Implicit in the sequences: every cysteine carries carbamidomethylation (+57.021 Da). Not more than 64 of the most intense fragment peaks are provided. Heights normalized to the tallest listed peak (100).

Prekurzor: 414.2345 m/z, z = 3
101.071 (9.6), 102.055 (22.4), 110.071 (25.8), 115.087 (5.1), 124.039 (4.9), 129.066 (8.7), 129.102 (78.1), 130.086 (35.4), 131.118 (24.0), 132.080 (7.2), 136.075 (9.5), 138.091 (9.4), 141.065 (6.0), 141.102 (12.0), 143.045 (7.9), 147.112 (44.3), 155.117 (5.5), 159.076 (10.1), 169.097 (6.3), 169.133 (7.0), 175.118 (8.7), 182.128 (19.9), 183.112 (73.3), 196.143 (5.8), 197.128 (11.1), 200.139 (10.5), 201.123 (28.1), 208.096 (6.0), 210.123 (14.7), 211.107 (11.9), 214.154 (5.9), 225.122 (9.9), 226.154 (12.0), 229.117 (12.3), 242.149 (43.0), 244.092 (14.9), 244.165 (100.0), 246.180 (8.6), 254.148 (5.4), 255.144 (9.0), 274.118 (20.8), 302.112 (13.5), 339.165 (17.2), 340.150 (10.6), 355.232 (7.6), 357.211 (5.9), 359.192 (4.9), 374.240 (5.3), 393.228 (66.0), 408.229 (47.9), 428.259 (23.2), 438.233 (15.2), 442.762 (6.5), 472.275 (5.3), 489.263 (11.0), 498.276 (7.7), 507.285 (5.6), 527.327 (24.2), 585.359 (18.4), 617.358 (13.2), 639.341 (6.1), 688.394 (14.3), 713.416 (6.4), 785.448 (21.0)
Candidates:
#1 QVEVPAKDQVK: almost certain, 99%
Chemical formula: C54H93N15O18; Precursor mass error: -0.5 ppm; Bonds covered: 9 of 10; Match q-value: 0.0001; Protein: Prion-like-, putative (Bma-ketn-1, A0A4E9FQM8); Residues: 4346-4356; Protein's organism: Brugia malayi; Stretches of unproven order: Q1-V2
Matched peaks:
y1	147.11
y2	246.18
y3	374.24
y4	489.26
y5	617.36
y6	688.39
y7	785.45
y7 2+	393.23
y8 2+	442.76
y9 2+	507.29
y1-H2O	129.10
y1-NH3	130.09
y3-NH3	357.21
y9-H2O 2+	498.28
b2-H2O	210.12
b2-NH3	211.11
b3-H2O	339.17
b3-NH3	340.15
b4-H2O	438.23
a1	101.07
a2	200.14
prec-H2O 3+	408.23
internal PAKDQV	639.34
imm E	102.06
Looks chimeric with: LQIIDPK (2+, m/z 413.76): b2 242.15, y2 244.17, b3 355.23, y3 359.19, y4 472.28, y5 585.36, y6 713.42

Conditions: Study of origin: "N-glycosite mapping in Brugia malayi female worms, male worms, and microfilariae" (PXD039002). Organism of origin: Brugia malayi. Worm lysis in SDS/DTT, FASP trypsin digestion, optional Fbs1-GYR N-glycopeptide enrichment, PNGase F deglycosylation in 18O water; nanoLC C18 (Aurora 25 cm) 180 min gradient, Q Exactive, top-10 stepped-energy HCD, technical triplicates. Conditions of this sample: material: whole worms; time: adult male; treatment: PNGase F deglycosylation in 18O water; extract: total tryptic peptides (no enrichment). Protease for the digest: trypsin. Mass spectrometer: Q Exactive.